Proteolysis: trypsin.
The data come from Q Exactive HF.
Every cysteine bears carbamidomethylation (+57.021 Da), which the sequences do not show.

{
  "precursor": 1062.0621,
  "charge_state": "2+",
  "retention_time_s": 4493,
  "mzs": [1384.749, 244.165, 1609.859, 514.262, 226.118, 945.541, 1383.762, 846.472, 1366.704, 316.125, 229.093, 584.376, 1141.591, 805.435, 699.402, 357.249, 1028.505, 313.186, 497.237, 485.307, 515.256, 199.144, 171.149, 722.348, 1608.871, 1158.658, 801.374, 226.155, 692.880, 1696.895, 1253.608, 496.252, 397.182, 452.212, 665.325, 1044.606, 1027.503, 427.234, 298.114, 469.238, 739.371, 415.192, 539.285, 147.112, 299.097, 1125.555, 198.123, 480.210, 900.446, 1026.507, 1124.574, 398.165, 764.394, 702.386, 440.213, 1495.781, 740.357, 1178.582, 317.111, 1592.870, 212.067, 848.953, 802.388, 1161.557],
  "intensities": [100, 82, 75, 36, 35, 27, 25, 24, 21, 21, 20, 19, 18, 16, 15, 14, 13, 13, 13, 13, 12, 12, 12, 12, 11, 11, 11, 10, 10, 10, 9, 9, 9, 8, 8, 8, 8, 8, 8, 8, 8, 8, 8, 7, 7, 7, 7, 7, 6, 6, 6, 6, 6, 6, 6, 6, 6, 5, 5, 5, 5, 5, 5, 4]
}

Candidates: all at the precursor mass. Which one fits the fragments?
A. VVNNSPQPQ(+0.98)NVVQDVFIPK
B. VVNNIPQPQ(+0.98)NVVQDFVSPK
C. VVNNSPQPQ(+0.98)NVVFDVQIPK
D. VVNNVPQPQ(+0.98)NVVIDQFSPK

Candidate C. Matched fragment ions of the b and y series: 19 for A, 7 for B, 22 for C and 7 for D.

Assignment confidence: 0.95
Peaks accounted for:
147.112,y1
244.165,y2
357.249,y3
485.307,y4
584.376,y5
699.402,y6
846.472,y7
945.541,y8
1044.606,y9
1158.658,y10
1384.749,y12
692.880,y12²⁺
1609.859,y14
805.435,y14²⁺
1696.895,y15
848.953,y15²⁺
199.144,b2
313.186,b3
427.234,b4
514.262,b5
739.371,b7
1178.582,b11
226.155,y2-H2O
1495.781,y13-NH3
496.252,b5-H2O
497.237,b5-NH3
722.348,b7-NH3
1161.557,b11-NH3
171.149,a2
198.123,internal PQ-CO
226.118,internal PQ
229.093,internal NN
298.114,internal NNS-H2O
316.125,internal NNS
415.192,internal VNNS
440.213,internal PQ(+0.98)NV
452.212,internal PQPQ(+0.98)
539.285,internal PQ(+0.98)NVV
665.325,internal PQPQ(+0.98)NV